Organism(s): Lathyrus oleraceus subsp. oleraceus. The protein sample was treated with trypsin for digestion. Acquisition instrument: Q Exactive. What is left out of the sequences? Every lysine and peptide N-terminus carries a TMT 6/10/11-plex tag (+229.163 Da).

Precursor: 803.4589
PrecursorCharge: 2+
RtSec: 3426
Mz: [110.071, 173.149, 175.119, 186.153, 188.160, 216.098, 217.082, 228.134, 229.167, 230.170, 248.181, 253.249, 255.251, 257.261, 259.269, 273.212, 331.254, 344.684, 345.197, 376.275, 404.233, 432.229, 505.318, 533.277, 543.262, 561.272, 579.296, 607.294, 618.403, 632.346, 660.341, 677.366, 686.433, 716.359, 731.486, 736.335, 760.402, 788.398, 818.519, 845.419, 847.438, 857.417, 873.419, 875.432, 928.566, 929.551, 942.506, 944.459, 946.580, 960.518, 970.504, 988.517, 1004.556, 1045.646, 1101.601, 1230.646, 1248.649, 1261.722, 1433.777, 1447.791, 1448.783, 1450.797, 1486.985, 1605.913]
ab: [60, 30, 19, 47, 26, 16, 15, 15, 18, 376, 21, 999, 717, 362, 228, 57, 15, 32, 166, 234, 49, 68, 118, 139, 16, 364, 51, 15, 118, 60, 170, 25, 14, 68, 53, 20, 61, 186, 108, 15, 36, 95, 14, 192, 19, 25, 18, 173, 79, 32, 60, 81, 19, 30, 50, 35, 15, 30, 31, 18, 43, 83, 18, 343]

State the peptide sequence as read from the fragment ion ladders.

Since the precursor at m/z 803.4589 has charge 2+, its neutral mass is 1604.903 Da.

y ions, from the C-terminus, starting at water plus a proton (19.018):
y1 376.275: +357.257 = K(+229.16)
y2 505.318: +129.043 = E
y3 618.403: +113.085 = L/I
y4 731.486: +113.083 = L/I
y5 818.519: +87.033 = S
y6 946.580: +128.061 = Q
y7 1045.646: +99.066 = V
y9 1261.722: +216.076 = possibly C + L/I, or D + T, or E + S (order not shown)
Remainder from the last y ion to MH+: 344.19 = D with the terminal +229.16

b ladder from the N-terminus, baseline proton = 1.007:
b1 345.197: +344.190 = D with the terminal +229.16
b2 432.229: +87.032 = S
b3 561.272: +129.043 = E
b4 660.341: +99.069 = V
b5 788.398: +128.057 = Q
b6 875.432: +87.034 = S
b7 988.517: +113.085 = L/I
b8 1101.601: +113.084 = L/I
b9 1230.646: +129.045 = E
The whole peptide (MH+ - H2O) lies 357.25 above the last b ion, matching K(+229.16)

The assignment is DSEVQSLLEK, and calculation gives its mass as 1604.903 Da. These steps cannot tell L from I.

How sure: 99%
Ion assignments:
376.275: y1 +K
505.318: y2 +E
618.403: y3 +L
731.486: y4 +L
818.519: y5 +S
946.580: y6 +Q
1045.646: y7 +V
1261.722: y9 +SE
345.197: b1 +D
432.229: b2 +S
561.272: b3 +E
660.341: b4 +V
788.398: b5 +Q
875.432: b6 +S
988.517: b7 +L
1101.601: b8 +L
1230.646: b9 +E
928.566: y6-H2O
929.551: y6-NH3
543.262: b3-H2O
857.417: b6-H2O
970.504: b7-H2O
404.233: a2
533.277: a3
632.346: a4
760.402: a5
847.438: a6
960.518: a7
1605.913: prec
230.170: whole tag